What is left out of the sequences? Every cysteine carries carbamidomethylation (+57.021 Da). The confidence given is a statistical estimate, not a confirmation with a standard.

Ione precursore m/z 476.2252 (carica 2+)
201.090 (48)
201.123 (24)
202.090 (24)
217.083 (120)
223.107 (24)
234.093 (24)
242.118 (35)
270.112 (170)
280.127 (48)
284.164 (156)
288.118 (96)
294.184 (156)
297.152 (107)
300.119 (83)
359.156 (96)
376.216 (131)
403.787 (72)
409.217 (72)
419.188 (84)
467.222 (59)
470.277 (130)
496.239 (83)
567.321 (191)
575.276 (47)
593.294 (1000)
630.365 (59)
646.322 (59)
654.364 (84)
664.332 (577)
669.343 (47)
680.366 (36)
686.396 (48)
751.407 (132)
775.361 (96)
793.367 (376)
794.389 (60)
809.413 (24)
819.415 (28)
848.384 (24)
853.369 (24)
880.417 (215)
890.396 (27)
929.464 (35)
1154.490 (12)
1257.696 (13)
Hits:
* ASEAPSDFK [near certain, 99%]
Mods: none
Elemental formula: C41H62N10O16
Precursor mass error: +1.4 ppm
Residues whose order the peaks leave open: S6-D7, F8-K9
Annotation: 217.083 -> internal SE | 270.112 -> b3-H2O+ | 288.118 -> b3+ | 294.184 -> y2+ | 297.152 -> y5++ | 300.119 -> internal PSD | 359.156 -> b4+ | 467.222 -> prec-H2O++ | 496.239 -> y4+ | 575.276 -> y5-H2O+ | 593.294 -> y5+ | 646.322 -> y6-H2O+ | 664.332 -> y6+ | 775.361 -> y7-H2O+ | 793.367 -> y7+ | 880.417 -> y8+

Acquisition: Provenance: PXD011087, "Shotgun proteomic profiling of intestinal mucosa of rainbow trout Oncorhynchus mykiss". The biological material was derived from Oncorhynchus mykiss. Sample conditions: material: posterior intestinal mucosa; treatment: Yersinia ruckeri biotype 2 (A7959-11) bath exposure; time: 3 days post exposure; extract: FASP tryptic digest. The sample was digested using trypsin. Tandem mass spectra were obtained on TripleTOF 5600.